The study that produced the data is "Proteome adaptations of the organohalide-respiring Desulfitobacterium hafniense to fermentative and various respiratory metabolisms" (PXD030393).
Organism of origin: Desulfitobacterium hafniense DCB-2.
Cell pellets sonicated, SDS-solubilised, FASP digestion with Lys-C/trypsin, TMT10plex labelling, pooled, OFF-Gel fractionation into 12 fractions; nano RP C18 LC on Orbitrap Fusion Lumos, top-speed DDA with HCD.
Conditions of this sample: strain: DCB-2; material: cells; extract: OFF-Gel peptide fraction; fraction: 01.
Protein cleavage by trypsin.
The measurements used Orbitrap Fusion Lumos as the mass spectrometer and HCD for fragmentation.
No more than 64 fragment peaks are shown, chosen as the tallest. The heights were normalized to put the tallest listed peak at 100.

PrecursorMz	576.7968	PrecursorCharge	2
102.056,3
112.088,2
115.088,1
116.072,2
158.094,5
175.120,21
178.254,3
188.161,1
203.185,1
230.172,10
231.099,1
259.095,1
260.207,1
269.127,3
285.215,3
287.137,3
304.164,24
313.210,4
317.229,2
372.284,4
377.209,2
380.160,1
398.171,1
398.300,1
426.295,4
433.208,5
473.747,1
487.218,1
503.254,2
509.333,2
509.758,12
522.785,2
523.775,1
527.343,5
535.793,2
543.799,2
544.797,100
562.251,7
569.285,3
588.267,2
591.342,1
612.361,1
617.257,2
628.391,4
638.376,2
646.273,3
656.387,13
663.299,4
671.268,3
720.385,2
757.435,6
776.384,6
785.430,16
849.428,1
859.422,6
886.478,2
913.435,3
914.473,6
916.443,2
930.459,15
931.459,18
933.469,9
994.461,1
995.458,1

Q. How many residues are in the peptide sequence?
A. Residues: 7.

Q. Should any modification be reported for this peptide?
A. Yes, it has a TMT 6/10/11-plex tag on the N-terminus, oxidation on M1 and deamidation on Q4.

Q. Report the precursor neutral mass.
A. M = (m/z − 1.00728) × 2 = 1151.579 Da.

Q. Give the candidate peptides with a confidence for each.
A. (tmt)-M(ox)LTQ(deam)EER - 99%

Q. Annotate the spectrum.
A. 175.120 y(1) | 304.164 y(2) | 433.208 y(3) | 562.251 y(4) | 663.299 y(5) | 776.384 y(6) | 377.209 b(1) | 591.342 b(3) | 720.385 b(4) | 849.428 b(5) | 158.094 y(1)-NH3 | 287.137 y(2)-NH3 | 646.273 y(5)-NH3 | 426.295 b(2)-CH4SO | 527.343 b(3)-CH4SO | 656.387 b(4)-CH4SO | 785.430 b(5)-CH4SO | 914.473 b(6)-CH4SO | 544.797 p-CH4SO++ | 102.056 imm(E) | 112.088 imm(R-NH3) | 230.172 whole tag